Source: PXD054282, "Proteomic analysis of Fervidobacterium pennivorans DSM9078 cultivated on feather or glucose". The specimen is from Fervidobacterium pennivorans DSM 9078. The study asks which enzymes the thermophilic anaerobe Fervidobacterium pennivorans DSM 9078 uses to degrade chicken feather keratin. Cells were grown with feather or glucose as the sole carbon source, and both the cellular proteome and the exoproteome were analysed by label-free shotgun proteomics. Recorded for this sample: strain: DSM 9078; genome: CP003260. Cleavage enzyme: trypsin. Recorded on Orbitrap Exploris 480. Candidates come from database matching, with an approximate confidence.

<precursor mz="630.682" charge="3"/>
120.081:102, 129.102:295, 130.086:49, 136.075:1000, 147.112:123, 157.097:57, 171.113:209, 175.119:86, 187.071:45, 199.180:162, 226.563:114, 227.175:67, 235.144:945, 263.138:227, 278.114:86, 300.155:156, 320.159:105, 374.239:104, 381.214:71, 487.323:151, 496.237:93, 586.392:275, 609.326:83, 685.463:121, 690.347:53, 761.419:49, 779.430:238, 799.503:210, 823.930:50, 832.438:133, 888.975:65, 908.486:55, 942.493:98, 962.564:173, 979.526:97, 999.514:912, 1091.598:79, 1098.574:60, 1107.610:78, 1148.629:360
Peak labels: 175.119 [y1 +R]; 761.419 [y6]; 381.214 [y6^2]; 908.486 [y7 +F]; 979.526 [y8 +A]; 1107.610 [y9 +K]; 832.438 [y14^2]; 888.975 [y15^2 +L]; 227.175 [b2 +IL]; 823.930 [y14-NH3^2]; 199.180 [a2]; 120.081 [Imm-F]
Likeliest peptide: ILENAEIKAFEESLKR - probable
Chemical formula: C84H140N22O27 | Theoretical neutral mass: 1889.0258 Da | Share of listed intensity explained: 14% | Bonds covered: 7 of 15 | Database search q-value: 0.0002 | Neutral mass: 1889.024 Da
Probable co-eluting peptide: IGEYNVVINLK (2+, m/z 631.36): 147.112 [y1]; 171.113 [b2]; 300.155 [b3]; 374.239 [y3]; 487.323 [y4]; 586.392 [y5]; 685.463 [y6]; 799.503 [y7]; 962.564 [y8]; 1148.629 [y10]